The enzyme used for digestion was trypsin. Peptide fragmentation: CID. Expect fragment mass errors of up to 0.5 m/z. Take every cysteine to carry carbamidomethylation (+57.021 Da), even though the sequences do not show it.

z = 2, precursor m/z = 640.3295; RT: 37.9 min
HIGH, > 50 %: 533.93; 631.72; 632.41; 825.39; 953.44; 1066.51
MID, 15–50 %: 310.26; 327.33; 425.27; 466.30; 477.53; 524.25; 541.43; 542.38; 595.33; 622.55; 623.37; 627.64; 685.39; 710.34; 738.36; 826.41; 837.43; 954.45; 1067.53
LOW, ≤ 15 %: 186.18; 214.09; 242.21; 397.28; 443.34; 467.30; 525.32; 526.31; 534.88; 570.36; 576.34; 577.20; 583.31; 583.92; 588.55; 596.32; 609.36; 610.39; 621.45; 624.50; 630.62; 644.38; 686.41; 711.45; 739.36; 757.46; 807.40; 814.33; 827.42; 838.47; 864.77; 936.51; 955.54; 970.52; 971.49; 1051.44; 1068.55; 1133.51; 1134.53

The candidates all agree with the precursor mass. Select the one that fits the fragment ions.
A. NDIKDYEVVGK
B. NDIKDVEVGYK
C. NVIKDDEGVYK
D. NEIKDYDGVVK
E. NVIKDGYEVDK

Choice C, NVIKDDEGVYK. Ion types: b and y; matched: 3 for A, 9 for B, 17 for C, 2 for D and 12 for E.

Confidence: 99%
Peak labels: 466.30 y4; 595.33 y5; 710.34 y6; 825.39 y7; 953.44 y8; 1066.51 y9; 533.93 y9²⁺; 583.31 y10²⁺; 214.09 b2; 327.33 b3; 570.36 b5; 685.39 b6; 814.33 b7; 970.52 b9; 1133.51 b10; 807.40 y7-H2O; 936.51 y8-NH3; 186.18 a2; 542.38 a5; 310.26 y2 or b3-NH3; 631.72 precursor-H2O²⁺; 467.30 y4 13C; 596.32 y5 13C; 686.41 b6 13C; 711.45 y6 13C; 826.41 y7 13C; 954.45 y8 13C; 971.49 b9 13C; 1067.53 y9 13C; 1134.53 b10 13C